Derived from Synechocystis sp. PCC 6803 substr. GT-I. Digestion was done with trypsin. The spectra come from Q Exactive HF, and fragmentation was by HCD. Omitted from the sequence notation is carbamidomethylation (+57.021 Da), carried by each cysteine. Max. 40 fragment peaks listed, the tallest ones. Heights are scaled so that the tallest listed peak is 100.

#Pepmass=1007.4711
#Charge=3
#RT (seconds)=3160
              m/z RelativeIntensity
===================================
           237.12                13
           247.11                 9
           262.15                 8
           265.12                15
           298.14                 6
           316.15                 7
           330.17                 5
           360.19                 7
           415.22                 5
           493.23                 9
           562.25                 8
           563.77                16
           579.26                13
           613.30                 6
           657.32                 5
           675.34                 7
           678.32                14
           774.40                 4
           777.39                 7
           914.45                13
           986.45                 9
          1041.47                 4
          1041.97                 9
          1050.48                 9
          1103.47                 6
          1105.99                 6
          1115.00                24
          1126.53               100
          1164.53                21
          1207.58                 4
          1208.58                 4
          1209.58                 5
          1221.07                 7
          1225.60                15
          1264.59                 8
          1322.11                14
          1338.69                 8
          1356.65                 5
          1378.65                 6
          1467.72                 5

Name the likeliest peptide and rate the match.
YTIDSLVEQCESQELVPDHVVGMESR
P(correct): 99%

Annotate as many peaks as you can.
y2 262.15
y5 579.26
y6 678.32
y7 777.39
y8 914.45
y10 1126.53
y10^2+ 563.77
y11 1225.60
y11^2+ 613.30
y12 1338.69
y13 1467.72
y17^2+ 986.45
y18^2+ 1050.48
y19^2+ 1115.00
y20^2+ 1164.53
y21^2+ 1221.07
y22^2+ 1264.59
y23^2+ 1322.11
y24^2+ 1378.65
b2 265.12
b4 493.23
y11-H2O 1207.58
y11-NH3 1208.58
y18-H2O^2+ 1041.47
y18-NH3^2+ 1041.97
y19-H2O^2+ 1105.99
b2-H2O 247.11
b3-H2O 360.19
b5-H2O 562.25
b6-H2O 675.34
b7-H2O 774.40
a2 237.12
int. IDS-H2O 298.14
int. IDS 316.15
int. TID 330.17
int. DSLV 415.22
y11-NH3 iso1 1209.58

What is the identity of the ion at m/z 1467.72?
The identity of the m/z 1467.72 peak is y13: the last 13 residues (ELVPDHVVGMESR), charge 1+.

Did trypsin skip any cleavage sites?
Missed cleavages: none.

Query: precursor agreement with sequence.
Compared with the calculated m/z (1007.4707), the error amounts to +0.4 ppm.